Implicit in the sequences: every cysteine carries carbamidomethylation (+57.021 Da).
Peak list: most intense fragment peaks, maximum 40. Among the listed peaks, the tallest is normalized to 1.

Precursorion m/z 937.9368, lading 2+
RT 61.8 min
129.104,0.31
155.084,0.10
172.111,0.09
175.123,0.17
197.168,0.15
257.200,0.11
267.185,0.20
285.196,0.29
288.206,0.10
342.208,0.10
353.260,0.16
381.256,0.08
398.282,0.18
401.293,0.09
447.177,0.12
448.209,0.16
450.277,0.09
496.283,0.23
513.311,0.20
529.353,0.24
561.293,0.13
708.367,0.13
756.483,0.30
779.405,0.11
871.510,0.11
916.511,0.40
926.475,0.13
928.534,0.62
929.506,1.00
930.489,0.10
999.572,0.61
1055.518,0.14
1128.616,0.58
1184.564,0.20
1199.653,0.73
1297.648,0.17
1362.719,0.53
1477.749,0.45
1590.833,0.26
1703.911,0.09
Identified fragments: y(1)-H2O at 129.104; b(4) at 447.177; y(4) at 448.209; y(5) at 561.293; y(6) at 708.367; y(7) at 779.405; y(8) at 926.475; y(9) at 1055.518; y(10) at 1184.564; y(11) at 1297.648
Shortlist: {"TTDEMLEEFAFLGEDK": 0.90}
Monoisotopic mass: 1873.8292 Da | Protein: DNA polymerase III PolC-type (polC, A0A1D2JQL0)

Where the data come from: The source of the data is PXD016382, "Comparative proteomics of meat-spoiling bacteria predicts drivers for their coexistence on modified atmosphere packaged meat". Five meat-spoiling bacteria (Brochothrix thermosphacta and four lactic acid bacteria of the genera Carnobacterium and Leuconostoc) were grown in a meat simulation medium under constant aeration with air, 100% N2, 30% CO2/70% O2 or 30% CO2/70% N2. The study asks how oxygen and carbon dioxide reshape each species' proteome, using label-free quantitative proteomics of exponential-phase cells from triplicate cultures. Conditions of this sample: material: bacterial cells; medium: meat simulation medium; time: exponential growth phase. Proteins were proteolysed with trypsin. Instrument used: Q Exactive HF-X. Fragmentation used: HCD.